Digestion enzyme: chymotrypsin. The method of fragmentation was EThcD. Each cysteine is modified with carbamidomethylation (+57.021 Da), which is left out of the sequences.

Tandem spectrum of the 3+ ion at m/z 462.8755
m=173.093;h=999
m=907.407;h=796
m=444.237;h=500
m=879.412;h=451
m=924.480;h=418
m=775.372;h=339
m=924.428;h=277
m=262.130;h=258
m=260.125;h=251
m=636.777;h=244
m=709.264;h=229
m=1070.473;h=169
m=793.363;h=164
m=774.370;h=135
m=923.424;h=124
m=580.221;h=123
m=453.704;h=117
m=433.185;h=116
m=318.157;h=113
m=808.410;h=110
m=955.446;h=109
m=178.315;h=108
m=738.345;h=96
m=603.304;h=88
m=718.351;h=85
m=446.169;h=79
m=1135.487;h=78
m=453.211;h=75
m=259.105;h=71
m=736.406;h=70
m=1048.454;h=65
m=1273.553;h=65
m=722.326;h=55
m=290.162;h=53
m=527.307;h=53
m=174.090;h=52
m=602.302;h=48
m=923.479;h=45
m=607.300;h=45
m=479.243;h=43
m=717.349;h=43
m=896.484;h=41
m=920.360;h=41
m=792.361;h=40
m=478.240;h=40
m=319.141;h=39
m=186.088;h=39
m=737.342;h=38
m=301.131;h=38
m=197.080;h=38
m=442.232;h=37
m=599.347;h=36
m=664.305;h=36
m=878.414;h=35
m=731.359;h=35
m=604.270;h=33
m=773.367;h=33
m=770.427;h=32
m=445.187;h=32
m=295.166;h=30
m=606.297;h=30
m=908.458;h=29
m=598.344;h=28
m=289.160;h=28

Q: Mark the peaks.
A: z7 808.410; z8 955.446; z9 1070.473; z10^2 604.270; b2 301.131; c2 318.157; c3 433.185; c4 580.221; c5 709.264; c7 920.360; c8 1048.454; c9 1135.487; c10^2 636.777

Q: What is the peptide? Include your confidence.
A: YHDM(+15.99)ENPKSHL (confidence 99%)

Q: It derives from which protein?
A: Biotinidase (BTD, P43251), residues 322 to 332.

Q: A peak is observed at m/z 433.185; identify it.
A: The peak at m/z 433.185 is the ion c3, which here means the first 3 residues (YHD), charge 1+.

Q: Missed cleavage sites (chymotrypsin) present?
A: Uncut after Y1; total 1.

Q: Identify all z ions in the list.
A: z7, z8, z9 and z10.